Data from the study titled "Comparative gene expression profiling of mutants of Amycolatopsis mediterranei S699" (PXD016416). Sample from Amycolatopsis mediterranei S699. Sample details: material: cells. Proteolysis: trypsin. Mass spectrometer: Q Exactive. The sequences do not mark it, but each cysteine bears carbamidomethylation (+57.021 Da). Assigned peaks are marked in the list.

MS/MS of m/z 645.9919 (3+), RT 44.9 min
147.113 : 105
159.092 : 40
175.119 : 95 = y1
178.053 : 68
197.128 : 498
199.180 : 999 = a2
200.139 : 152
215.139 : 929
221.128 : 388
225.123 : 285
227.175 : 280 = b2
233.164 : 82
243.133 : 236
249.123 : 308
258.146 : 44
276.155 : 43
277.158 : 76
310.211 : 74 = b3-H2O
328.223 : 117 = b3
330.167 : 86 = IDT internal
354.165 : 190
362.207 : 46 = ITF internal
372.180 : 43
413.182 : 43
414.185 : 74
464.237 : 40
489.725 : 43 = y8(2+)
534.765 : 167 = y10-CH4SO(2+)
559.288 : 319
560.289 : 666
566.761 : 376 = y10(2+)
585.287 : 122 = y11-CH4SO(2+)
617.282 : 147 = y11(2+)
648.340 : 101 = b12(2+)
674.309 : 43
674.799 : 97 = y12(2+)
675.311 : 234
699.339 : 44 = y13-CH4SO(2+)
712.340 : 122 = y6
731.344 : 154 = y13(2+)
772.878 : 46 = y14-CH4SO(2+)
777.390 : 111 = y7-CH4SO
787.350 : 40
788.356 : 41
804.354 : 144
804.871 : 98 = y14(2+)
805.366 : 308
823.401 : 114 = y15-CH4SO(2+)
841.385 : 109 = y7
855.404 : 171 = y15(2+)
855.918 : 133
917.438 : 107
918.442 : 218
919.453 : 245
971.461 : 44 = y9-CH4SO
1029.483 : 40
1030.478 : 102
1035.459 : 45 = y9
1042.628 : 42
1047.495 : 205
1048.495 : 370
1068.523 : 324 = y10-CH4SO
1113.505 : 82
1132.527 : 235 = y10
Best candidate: LITFIDTPGHEAFTAM(ox)R - near certain
Mods: oxidation on M16; Matched intensity: 38%; Backbone bonds with an ion: 12 of 16; Protein: Translation initiation factor IF-2 (infB, A0A9R0P2B0); Residues: 553-569; Protein's organism: Amycolatopsis mediterranei